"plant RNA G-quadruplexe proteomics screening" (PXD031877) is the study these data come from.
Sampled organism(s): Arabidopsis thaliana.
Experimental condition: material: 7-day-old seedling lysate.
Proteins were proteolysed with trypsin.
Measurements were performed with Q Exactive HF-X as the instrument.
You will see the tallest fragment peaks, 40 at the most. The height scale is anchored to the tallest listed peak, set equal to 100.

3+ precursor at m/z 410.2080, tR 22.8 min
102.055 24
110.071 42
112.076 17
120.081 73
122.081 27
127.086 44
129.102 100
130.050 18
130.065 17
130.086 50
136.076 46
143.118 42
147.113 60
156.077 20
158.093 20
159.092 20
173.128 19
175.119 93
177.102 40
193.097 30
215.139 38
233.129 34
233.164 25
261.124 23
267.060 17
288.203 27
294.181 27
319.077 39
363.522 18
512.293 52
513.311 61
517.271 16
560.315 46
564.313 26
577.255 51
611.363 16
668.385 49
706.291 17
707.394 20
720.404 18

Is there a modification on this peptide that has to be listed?
Yes. On the peptide: oxidation on M4.

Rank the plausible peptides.
NGEM[Oxidation]LGVSHLR
Match confidence: 0.99
Competing matches: n/a

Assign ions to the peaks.
102.055 (immonium E), 110.071 (immonium H), 158.093 (y1-NH3), 175.119 (y1), 288.203 (y2), 512.293 (y4), 611.363 (y5), 668.385 (y6)

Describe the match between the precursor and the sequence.
That is an error of -0.7 ppm, since the calculated m/z is 410.2083.

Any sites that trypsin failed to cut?
None were missed.

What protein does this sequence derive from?
Ribonuclease J (RNJ, Q84W56), residues 520 to 530 (not unique: other genes encoding it, 1).